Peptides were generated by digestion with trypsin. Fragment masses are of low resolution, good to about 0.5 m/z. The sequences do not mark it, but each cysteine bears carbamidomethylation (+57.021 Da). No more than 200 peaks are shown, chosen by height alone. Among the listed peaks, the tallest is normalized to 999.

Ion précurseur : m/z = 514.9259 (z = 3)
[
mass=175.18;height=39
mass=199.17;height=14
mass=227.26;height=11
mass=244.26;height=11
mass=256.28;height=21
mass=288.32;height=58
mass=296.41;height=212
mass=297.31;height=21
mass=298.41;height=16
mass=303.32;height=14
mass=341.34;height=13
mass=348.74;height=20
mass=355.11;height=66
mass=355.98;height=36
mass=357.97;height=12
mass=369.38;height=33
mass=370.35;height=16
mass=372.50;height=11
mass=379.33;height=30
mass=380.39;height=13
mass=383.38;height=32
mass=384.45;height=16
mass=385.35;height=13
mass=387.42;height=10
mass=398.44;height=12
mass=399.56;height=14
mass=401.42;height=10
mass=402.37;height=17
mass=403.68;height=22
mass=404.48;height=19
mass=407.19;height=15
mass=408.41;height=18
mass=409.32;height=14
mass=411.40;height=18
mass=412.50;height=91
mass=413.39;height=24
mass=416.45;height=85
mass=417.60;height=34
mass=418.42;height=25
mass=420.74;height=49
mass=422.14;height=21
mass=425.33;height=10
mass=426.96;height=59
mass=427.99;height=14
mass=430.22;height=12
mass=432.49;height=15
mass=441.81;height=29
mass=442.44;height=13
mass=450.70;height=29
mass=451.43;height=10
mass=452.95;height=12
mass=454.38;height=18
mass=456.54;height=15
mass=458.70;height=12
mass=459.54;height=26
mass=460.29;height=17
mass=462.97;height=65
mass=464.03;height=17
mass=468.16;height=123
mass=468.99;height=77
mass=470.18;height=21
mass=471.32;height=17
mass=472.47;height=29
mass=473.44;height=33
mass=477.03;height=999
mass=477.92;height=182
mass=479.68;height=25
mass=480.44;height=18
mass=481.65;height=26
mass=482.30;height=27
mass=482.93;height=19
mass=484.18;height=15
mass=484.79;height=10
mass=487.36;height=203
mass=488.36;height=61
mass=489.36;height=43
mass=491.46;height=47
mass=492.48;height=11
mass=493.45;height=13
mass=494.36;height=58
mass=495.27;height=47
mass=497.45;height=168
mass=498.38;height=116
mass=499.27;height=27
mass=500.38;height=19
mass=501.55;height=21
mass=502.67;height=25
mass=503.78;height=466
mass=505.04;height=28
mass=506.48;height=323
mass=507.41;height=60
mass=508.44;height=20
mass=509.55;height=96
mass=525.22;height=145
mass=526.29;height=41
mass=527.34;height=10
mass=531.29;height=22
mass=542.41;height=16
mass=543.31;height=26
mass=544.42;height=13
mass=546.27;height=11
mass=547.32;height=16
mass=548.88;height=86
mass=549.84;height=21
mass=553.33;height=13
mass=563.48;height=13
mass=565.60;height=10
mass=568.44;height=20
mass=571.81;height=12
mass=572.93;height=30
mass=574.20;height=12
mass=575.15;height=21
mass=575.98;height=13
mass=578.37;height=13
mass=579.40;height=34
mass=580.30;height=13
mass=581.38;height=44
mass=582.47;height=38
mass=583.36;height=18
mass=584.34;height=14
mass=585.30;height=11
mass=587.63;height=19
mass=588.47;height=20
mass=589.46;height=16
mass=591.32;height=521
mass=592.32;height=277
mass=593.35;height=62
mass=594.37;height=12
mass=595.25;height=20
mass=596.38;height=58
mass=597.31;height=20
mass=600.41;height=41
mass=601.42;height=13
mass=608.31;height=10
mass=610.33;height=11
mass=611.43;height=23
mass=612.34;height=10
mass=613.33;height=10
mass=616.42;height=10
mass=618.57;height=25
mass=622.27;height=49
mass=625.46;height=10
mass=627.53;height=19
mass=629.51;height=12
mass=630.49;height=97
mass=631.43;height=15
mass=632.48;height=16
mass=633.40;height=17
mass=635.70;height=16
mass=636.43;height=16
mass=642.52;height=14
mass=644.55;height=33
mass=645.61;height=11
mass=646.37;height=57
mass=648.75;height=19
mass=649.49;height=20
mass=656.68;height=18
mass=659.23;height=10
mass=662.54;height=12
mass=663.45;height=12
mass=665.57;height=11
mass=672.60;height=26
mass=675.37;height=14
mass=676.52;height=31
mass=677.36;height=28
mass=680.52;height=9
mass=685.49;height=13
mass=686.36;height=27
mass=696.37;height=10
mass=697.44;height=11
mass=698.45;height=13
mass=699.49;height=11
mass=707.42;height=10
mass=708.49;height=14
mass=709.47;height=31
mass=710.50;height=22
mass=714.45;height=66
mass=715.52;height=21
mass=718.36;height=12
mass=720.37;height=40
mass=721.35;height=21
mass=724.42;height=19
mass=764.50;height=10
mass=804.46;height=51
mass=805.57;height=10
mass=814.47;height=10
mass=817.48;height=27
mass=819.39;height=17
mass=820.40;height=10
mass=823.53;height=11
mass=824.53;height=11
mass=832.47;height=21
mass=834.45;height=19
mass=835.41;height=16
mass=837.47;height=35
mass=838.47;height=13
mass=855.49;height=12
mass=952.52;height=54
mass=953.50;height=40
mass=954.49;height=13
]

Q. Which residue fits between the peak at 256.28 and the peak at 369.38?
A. The spacing comes out at 113.10. That corresponds to leucine or isoleucine (L/I), residue mass 113.08.

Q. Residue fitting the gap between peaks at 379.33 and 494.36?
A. Taking the difference yields 115.03, in agreement with aspartate (D), residue mass 115.03.

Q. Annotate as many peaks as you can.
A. y1 +R at 175.18, y3 +GF at 379.33, y4 +D at 494.36, y5 +P at 591.32, y5 2+ at 296.41, y6 +E at 720.37, b2 +VR at 256.28, b3 +I at 369.38, b5 +PD at 581.38, b6 +Q at 709.47, b7 2+ +N at 412.50, b8 +E at 952.52, b8 2+ at 477.03, b9 2+ +P at 525.22, b8-H2O 2+ or b8-NH3 2+ at 468.16, y6 13C at 721.35, b8 13C at 953.50

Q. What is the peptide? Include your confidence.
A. VRIPDQNEPDGFR, very high, 99%

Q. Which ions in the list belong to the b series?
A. b2, b3, b5, b6, b7, b8 and b9.

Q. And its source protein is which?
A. Sodium/calcium exchanger 3 (CGI_10016450, K1RGC9), residues 80 to 92.

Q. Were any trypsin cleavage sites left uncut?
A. 1 in total, after R2.

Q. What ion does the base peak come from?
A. The annotation at m/z 477.03 is b8 2+, which stands for the first 8 residues (VRIPDQNE), charge 2+.